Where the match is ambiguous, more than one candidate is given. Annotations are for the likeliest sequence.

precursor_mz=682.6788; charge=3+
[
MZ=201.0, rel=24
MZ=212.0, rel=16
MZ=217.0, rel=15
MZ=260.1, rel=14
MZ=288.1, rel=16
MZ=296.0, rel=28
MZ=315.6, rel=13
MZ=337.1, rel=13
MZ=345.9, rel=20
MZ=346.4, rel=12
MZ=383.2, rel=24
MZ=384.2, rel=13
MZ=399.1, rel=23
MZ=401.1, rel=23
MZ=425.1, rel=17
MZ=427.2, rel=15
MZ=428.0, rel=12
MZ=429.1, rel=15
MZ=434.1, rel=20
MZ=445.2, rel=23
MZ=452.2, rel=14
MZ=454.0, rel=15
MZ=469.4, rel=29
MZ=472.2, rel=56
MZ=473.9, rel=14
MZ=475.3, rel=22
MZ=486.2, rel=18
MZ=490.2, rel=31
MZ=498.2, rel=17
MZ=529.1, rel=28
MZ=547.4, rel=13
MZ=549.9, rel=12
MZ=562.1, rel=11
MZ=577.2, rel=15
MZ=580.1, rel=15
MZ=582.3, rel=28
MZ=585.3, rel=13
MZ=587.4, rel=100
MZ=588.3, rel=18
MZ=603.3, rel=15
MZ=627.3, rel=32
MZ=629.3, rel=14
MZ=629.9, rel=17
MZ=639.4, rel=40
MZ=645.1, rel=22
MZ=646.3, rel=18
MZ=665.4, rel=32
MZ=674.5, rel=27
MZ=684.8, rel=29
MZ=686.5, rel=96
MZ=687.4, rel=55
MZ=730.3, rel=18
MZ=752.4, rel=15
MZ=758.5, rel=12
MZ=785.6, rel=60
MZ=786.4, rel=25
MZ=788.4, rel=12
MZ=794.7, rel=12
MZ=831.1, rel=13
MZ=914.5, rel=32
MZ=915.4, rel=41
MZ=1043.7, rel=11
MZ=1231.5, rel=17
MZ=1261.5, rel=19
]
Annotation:
y_2 +IR	288.1
y_4 +AI	472.2
y_5 +D	587.4
y_6 +V	686.5
y_7 +V	785.6
y_8 +E	914.5
y_9 +E	1043.7
y_11 +TS	1231.5
b_2 +EA	201.0
b_7	758.5
b_12	1261.5
b_3-H2O	296.0
b_5-H2O	498.2
b_6-H2O	627.3
y_3-H2O or b_4-H2O	383.2
y_3 or b_4	401.1
b_6 or y_12++	645.1
b_14++ or a_7	730.3
y_5 M+1	588.3
y_6 M+1	687.4
y_7 M+1	786.4
Candidate peptides:
1. EALSDELGTSEEVVDAIIR (prob. 0.99)
Mods: none | Matched intensity: 47% | Cleavages seen: 10 of 18 | Precursor neutral mass: 2045.015 Da

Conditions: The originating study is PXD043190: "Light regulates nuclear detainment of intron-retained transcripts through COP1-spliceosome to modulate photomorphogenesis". The sample comes from Arabidopsis thaliana. Experimental condition: genotype: DCS6 overexpression (YFP tag); treatment: immunoprecipitation bait DCS6 (YFP tag). Protease for the digest: trypsin. Acquisition: HCD on Orbitrap Fusion. Low-resolution MS/MS; allow 0.5 m/z on fragment masses.